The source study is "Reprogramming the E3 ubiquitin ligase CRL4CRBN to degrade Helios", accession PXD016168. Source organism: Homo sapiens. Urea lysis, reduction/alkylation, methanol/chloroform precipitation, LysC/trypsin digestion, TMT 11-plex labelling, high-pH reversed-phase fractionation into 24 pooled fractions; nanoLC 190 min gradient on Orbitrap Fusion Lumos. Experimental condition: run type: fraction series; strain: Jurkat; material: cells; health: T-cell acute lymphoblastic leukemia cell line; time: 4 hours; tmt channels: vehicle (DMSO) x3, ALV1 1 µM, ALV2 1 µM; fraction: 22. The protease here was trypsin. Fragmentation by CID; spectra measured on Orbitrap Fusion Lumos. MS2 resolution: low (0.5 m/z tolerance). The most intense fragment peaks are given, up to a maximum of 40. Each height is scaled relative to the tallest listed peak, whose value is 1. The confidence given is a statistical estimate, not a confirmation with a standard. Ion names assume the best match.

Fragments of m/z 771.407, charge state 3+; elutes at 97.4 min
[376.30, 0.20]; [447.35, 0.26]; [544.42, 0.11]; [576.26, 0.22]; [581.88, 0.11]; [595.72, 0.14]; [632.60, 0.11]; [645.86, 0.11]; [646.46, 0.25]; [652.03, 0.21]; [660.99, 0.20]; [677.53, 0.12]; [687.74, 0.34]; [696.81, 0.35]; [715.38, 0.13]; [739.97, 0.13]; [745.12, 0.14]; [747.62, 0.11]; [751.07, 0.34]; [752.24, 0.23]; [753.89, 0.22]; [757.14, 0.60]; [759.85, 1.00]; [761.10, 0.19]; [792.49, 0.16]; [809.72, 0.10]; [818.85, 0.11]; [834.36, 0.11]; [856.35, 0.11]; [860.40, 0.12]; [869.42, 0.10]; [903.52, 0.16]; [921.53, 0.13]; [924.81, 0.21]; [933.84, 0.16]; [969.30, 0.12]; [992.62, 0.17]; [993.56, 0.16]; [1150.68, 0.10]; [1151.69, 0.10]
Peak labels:
y12 2+ or b13 2+	696.81
y2	447.35
b4	646.46
y3 or b10 2+	576.26
y11-H2O 2+	652.03
y11 2+	660.99
y1	376.30
b14 2+	761.10
b8	992.62
b7-H2O or y6-H2O	903.52
b17 2+	933.84
y5	792.49
y6 or b7	921.53
y13 2+	739.97
b18 2+	969.30
y4	677.53
y10 2+	632.60
y9 2+	581.88
b5	747.62
b12 2+	645.86
b10	1150.68
b16 2+	869.42
Candidate peptides:
1. (tmt)-FGIVTSSAGTGT(-h2o)TEDTEAK(tmt), possible
2. (tmt)-FGIVTSSAGTGTTE(-h2o)DTEAK(tmt), unlikely
3. (tmt)-FGIVTSSAGTGTT(-h2o)EDTEAK(tmt), unlikely
4. (tmt)-FGIVTSSAGT(-h2o)GTTEDTEAK(tmt), unlikely
The fragments leave the site open.
Source protein: SAP domain-containing ribonucleoprotein (SARNP, P82979)
Location: 181-199
Taxon: Homo sapiens
Observed mass: 2311.199 Da